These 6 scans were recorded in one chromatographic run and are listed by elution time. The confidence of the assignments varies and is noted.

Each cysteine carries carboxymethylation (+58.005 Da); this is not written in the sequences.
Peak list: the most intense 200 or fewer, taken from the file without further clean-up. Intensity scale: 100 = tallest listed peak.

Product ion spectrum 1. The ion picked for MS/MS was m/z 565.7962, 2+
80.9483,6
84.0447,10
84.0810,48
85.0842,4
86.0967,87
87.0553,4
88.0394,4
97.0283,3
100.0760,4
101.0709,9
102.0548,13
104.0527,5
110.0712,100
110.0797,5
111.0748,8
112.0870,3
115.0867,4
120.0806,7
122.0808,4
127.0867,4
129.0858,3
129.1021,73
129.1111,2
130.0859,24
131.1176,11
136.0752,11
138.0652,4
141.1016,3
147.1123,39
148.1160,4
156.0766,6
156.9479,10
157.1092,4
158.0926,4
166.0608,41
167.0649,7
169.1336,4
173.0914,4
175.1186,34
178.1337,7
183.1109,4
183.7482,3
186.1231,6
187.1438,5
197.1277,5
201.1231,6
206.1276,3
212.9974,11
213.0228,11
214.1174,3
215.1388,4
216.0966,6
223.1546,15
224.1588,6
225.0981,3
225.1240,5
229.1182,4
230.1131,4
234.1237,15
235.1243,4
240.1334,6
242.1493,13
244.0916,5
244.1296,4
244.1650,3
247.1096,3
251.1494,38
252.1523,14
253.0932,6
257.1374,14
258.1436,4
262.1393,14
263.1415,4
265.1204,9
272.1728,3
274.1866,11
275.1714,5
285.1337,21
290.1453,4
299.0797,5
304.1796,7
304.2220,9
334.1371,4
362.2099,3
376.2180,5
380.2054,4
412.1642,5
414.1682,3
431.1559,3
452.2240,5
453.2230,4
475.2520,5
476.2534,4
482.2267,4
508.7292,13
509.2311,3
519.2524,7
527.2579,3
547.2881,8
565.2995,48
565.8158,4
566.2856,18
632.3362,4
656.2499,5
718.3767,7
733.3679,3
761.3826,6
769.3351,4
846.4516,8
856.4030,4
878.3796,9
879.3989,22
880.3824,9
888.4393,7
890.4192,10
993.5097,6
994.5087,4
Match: HFIEVETQK [0.85]
Mods: none
Backbone bonds with an ion: 7 of 8
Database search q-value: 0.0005
Termini: one end was not made by the enzyme
Order taken from the database: V5-E6
Marked peaks: 110.0712: H immonium, 86.0967: L/I immonium, 129.1021: y1-H2O, 84.0810: K-NH3 immonium, 147.1123: y1, 130.0859: y1-NH3, 285.1337: b2, 257.1374: a2, 102.0548: E immonium, 84.0447: E-H2O immonium, 101.0709: Q immonium, 111.0748: H immonium M+1, 846.4516: y7, 120.0806: F immonium, 993.5097: y8, 275.1714: y2, 376.2180: y3, 258.1436: a2 M+1, 148.1160: y1 M+1, 85.0842: K-NH3 immonium M+1, 380.2054: b3-H2O, 244.1296: y4-H2O^2, 994.5087: y8 M+1, 856.4030: b7, 527.2579: b4, 733.3679: y6

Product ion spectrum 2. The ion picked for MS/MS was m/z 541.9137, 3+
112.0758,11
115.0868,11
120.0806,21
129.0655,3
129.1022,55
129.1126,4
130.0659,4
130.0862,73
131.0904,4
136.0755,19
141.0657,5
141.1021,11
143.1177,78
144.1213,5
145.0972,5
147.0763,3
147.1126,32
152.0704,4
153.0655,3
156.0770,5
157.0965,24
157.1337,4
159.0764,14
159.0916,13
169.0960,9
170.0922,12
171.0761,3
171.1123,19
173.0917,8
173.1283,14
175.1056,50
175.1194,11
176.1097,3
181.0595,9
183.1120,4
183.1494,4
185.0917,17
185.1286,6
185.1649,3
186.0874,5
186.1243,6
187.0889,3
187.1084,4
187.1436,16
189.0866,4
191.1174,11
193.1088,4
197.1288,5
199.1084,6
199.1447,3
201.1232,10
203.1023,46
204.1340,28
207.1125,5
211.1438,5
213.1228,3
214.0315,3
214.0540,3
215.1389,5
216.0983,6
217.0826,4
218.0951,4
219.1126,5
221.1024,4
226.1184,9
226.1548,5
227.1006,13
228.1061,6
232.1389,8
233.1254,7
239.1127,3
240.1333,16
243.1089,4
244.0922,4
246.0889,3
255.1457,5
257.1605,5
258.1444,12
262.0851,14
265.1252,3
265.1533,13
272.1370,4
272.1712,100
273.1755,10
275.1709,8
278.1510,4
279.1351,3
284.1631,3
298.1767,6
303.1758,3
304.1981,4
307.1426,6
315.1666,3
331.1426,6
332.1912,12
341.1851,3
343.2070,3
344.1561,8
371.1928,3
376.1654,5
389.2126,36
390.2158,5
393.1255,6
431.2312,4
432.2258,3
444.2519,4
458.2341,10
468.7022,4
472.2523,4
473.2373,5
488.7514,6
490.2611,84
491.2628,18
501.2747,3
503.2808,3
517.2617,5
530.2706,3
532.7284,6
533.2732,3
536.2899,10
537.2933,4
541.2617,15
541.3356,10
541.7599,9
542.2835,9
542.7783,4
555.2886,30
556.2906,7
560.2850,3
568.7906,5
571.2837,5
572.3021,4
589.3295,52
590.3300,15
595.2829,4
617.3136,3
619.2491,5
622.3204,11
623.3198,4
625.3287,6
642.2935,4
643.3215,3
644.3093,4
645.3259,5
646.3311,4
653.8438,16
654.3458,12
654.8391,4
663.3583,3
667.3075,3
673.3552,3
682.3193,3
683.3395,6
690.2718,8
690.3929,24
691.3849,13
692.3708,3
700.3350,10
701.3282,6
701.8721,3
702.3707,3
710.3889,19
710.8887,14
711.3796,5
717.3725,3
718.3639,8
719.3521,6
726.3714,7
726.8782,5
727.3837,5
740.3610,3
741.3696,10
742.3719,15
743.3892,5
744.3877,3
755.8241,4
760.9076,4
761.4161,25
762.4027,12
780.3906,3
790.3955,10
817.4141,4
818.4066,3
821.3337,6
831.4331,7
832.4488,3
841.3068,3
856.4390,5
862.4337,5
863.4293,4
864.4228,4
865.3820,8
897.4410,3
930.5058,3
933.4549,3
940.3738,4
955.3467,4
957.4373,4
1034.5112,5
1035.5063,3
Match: IGQECHDVQPPEGR as its M+1 isotope [0.70]
Marked peaks: 143.1177: a2, 555.2886: y5, 171.1123: b2, 175.1194: y1, 458.2341: y4, 344.1561: y3-NH3, 232.1389: y2, 556.2906: y5 M+1, 683.3395: y6, 144.1213: a2 M+1, 1034.5112: y9, 129.1126: R immonium, 940.3738: b8, 278.1510: y5^2, 897.4410: y8, 841.3068: b7, 1035.5063: y9 M+1

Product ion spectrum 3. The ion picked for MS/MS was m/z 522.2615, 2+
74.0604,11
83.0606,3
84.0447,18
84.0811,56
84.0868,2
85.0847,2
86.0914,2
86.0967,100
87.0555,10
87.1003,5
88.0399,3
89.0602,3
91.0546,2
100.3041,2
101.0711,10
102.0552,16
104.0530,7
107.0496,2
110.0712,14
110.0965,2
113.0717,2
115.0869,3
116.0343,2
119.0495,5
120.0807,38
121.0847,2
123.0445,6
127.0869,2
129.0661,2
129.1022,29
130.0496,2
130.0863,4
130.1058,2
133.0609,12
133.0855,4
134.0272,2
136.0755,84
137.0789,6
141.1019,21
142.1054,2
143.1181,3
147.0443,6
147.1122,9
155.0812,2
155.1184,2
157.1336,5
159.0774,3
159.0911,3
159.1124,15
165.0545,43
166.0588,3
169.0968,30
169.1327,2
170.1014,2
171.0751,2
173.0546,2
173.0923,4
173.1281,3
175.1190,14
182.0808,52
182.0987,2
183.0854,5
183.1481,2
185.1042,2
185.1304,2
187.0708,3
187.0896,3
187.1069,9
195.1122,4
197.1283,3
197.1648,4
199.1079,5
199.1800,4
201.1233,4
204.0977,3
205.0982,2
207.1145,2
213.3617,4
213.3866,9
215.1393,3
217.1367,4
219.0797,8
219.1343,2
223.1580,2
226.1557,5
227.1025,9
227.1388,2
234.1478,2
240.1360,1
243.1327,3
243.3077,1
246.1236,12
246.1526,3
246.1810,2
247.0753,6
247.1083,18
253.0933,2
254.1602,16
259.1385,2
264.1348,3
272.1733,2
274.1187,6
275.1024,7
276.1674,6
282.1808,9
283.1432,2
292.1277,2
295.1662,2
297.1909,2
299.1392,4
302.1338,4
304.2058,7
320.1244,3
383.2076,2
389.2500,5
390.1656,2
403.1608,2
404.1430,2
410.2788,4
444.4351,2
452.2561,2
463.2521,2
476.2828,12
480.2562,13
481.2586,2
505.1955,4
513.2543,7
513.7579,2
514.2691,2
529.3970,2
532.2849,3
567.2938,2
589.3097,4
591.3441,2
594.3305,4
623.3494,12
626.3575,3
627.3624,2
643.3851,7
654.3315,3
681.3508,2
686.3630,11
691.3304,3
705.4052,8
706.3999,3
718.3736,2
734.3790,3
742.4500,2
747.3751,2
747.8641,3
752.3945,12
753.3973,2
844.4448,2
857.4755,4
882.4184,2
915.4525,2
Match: QYEFSLTR [0.90]
Mods: none
Backbone bonds with an ion: 7 of 7
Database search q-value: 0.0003
From protein: Thy-1 membrane glycoprotein (THY1, A0A5F4WGV9)
Termini: one end was not made by the enzyme
Order taken from the database: none
Marked peaks: 86.0967: L/I immonium, 136.0755: Y immonium, 120.0807: F immonium, 84.0447: E-H2O immonium, 102.0552: E immonium, 175.1190: y1, 476.2828: y4, 623.3494: y5, 752.3945: y6, 74.0604: T immonium, 101.0711: a1, 275.1024: b2-NH3, 513.2543: prec-H2O^2, 276.1674: y2, 137.0789: Y immonium M+1, 274.1187: b2-H2O, 389.2500: y3, 87.1003: L/I immonium M+1, 264.1348: a2, 734.3790: y6-H2O, 121.0847: F immonium M+1, 259.1385: y2-NH3, 915.4525: y7, 403.1608: b3-H2O, 292.1277: b2, 513.7579: prec-H2O^2 M+1, 753.3973: y6 M+1, 404.1430: b3-NH3

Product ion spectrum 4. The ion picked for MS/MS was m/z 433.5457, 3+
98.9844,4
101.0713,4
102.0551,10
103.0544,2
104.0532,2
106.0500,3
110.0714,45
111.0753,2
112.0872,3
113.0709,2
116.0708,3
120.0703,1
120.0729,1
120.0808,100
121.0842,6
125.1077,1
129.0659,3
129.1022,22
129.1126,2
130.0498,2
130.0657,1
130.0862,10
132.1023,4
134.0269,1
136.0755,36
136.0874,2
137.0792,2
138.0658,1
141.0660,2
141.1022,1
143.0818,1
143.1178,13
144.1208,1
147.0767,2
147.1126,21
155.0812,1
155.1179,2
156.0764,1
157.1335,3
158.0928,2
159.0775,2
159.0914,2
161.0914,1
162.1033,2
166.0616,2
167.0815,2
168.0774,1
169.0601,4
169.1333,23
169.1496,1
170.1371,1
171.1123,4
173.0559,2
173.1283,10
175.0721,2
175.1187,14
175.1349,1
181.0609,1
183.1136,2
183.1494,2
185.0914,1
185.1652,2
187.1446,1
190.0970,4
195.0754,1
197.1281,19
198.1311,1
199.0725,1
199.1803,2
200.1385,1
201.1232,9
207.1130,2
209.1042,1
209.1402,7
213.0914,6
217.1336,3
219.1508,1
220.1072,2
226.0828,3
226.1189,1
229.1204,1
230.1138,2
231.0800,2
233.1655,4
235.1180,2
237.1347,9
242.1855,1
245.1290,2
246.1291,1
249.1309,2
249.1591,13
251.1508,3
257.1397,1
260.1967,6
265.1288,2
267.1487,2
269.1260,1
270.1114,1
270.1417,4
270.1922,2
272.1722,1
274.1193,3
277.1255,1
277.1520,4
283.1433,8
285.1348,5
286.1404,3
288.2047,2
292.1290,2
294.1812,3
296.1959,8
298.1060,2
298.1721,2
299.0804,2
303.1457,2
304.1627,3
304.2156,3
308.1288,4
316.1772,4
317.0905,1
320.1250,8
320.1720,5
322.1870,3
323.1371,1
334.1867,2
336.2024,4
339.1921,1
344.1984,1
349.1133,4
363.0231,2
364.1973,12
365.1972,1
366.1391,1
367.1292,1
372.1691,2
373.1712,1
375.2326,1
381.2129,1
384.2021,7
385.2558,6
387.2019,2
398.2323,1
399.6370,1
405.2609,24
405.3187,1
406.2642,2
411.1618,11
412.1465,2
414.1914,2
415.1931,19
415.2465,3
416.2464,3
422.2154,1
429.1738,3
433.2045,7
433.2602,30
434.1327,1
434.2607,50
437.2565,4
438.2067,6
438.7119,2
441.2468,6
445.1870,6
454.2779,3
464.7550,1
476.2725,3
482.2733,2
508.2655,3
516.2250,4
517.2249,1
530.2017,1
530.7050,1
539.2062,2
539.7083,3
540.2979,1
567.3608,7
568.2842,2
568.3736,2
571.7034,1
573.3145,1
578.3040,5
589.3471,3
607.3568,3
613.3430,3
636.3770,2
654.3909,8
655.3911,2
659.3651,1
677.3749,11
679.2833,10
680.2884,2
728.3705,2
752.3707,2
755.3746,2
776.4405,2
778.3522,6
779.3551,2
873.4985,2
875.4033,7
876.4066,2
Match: IYFPVYAHCK [0.98]
Mods: only the fixed ones
Backbone bonds with an ion: 8 of 9
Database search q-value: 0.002
Termini: one end was not made by the enzyme
Order taken from the database: I1-Y2
Marked peaks: 120.0808: F immonium, 110.0714: H immonium, 136.0755: Y immonium, 129.1022: y1-H2O, 147.1126: y1, 249.1591: a2, 679.2833: y5, 130.0862: y1-NH3, 875.4033: y7, 121.0842: F immonium M+1, 445.1870: y3, 778.3522: y6, 438.2067: y7^2, 277.1520: b2, 516.2250: y4, 308.1288: y2, 680.2884: y5 M+1, 568.2842: internal-PVYAH, 137.0792: Y immonium M+1, 779.3551: y6 M+1, 876.4066: y7 M+1, 111.0753: H immonium M+1, 438.7119: y7^2 M+1, 344.1984: internal-FPV, 517.2249: y4 M+1

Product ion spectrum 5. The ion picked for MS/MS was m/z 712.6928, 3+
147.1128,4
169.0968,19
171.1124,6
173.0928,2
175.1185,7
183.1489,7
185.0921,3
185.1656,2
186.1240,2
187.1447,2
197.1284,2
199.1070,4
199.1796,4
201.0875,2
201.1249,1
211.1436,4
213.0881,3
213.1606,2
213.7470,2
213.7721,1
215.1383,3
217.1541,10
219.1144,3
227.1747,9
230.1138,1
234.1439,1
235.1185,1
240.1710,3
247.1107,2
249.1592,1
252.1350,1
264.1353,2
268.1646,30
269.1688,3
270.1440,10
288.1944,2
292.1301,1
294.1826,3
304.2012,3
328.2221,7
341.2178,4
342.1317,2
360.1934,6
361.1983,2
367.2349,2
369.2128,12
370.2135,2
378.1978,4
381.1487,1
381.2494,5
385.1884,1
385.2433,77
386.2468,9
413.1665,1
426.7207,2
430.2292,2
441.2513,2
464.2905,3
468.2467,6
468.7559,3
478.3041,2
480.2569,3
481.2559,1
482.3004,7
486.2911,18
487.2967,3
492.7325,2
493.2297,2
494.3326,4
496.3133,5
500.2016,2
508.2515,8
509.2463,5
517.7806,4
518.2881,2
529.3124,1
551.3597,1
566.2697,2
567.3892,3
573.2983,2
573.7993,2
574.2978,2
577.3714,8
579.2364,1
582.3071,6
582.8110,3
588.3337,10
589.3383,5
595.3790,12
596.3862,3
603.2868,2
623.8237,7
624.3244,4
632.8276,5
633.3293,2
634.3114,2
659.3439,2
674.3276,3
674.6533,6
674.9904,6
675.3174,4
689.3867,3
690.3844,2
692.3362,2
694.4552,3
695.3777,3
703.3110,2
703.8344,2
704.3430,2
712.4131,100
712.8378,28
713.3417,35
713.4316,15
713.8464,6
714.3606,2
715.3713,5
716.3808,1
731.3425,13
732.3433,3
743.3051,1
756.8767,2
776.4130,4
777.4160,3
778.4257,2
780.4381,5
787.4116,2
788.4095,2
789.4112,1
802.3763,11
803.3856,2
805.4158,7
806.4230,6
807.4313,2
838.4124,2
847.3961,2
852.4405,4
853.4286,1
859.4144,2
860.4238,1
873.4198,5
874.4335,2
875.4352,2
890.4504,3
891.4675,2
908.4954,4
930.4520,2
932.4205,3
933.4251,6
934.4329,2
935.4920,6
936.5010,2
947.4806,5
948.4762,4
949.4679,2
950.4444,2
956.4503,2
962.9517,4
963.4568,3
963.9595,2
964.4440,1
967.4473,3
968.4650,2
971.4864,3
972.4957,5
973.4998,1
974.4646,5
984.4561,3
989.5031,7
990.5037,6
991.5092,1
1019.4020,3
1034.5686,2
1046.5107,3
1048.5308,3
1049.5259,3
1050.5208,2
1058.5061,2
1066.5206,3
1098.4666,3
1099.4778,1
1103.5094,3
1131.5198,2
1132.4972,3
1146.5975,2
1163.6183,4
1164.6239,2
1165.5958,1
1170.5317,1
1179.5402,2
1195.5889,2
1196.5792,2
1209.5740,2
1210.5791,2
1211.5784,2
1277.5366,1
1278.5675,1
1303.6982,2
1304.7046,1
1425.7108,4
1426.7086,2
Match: LPPDEASPYVVDHGESGPLR as its M+1 isotope [0.75]
Marked peaks: 183.1489: a2, 175.1185: y1, 674.9904: y19^3 M+1, 674.6533: y19^3, 715.3713: y7, 962.9517: y18^2, 1425.7108: y13, 852.4405: y8, 211.1436: b2, 1066.5206: y10, 967.4473: y9, 963.4568: y18^2 M+1, 847.3961: b16^2, 1426.7086: y13 M+1, 963.9595: y18^2 M+2, 756.8767: y14^2, 426.7207: y8^2, 716.3808: y7 M+1, 1165.5958: y11, 529.3124: y5

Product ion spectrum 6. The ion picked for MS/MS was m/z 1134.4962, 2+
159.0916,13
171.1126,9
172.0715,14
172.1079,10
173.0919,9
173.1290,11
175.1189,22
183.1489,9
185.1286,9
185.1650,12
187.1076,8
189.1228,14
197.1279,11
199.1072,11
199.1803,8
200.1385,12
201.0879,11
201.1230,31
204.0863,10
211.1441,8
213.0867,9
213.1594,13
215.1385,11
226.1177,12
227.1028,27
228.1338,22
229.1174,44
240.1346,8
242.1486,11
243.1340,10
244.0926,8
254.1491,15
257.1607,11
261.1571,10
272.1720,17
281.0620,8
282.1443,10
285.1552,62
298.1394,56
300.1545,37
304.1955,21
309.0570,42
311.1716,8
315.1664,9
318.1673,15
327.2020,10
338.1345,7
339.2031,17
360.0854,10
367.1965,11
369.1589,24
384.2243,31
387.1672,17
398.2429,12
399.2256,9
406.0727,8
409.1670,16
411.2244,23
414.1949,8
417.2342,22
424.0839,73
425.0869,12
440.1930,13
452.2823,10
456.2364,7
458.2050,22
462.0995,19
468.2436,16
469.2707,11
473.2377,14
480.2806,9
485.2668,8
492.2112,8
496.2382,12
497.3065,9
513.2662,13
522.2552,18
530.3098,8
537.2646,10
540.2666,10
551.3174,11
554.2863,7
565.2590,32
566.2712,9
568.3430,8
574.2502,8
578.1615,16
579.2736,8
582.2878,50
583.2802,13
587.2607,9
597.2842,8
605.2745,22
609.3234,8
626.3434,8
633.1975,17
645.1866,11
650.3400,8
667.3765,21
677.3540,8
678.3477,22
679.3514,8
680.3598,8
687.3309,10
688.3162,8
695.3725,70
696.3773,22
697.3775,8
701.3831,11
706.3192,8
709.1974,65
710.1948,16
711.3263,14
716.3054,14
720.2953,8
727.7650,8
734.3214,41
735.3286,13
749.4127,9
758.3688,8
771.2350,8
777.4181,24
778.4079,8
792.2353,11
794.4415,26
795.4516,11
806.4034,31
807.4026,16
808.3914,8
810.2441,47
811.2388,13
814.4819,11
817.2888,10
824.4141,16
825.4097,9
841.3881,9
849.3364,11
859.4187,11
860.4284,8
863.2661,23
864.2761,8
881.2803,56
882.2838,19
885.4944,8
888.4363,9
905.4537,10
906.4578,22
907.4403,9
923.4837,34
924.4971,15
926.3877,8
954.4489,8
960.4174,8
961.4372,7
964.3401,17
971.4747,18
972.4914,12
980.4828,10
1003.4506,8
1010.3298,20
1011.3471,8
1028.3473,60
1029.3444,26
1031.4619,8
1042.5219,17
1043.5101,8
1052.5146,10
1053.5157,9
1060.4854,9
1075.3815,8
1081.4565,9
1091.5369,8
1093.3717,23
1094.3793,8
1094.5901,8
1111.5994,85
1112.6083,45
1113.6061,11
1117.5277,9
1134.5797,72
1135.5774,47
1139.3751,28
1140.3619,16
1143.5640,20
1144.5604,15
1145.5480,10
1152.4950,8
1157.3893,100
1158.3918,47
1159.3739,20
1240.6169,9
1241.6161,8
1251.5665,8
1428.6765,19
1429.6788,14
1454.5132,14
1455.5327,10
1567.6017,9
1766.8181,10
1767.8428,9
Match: M[+15.9949]CDPGMTAFEPEALGNLVEGL [0.99]
Mods: oxidation on M1
Backbone bonds with an ion: 14 of 20
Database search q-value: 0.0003
Termini: one end was not made by the enzyme
Order taken from the database: M1-C2, P4-G5, P11-E12, G15-L17, G20-L21
Marked peaks: 1157.3893: b10, 1111.5994: y11, 424.0839: b3, 709.1974: b6, 285.1552: internal-LGN, 1028.3473: b9, 881.2803: b8, 298.1394: internal-PEA, 582.2878: internal-PEALGN, 810.2441: b7, 1158.3918: b10 M+1, 1112.6083: y11 M+1, 309.0570: b2, 300.1545: y3-H2O, 384.2243: internal-GNLV, 1139.3751: b10-H2O, 1029.3444: b9 M+1, 411.2244: internal-PEAL, 863.2661: b8-H2O, 417.2342: y4, 458.2050: internal-PGMTA, 605.2745: internal-PGMTAF, 1010.3298: b9-H2O, 882.2838: b8 M+1, 387.1672: internal-PGMT, 710.1948: b6 M+1, 578.1615: b5, 468.2436: internal-PEALG, 318.1673: y3, 189.1228: y2, 1454.5132: b13, 425.0869: b3 M+1, 792.2353: b7-H2O, 701.3831: y7, 1113.6061: y11 M+2, 242.1486: internal-ALG, 817.2888: b8-CH4SO, 327.2020: internal-NLV, 360.0854: b3-CH4SO, 399.2256: y4-H2O, 1567.6017: b14, 171.1126: y2-H2O, 885.4944: y9, 864.2761: b8-H2O M+1, 281.0620: a2, 406.0727: b3-H2O, 626.3434: y6-H2O

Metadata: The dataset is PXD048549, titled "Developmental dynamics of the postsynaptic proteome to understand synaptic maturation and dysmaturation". Species in the dataset: Callithrix jacchus and Mus musculus. Conditions of this sample: health: normal; time: adult; extract: postsynaptic density fraction. For digestion, trypsin was used. MS/MS on Q Exactive HF-X, fragmentation by HCD.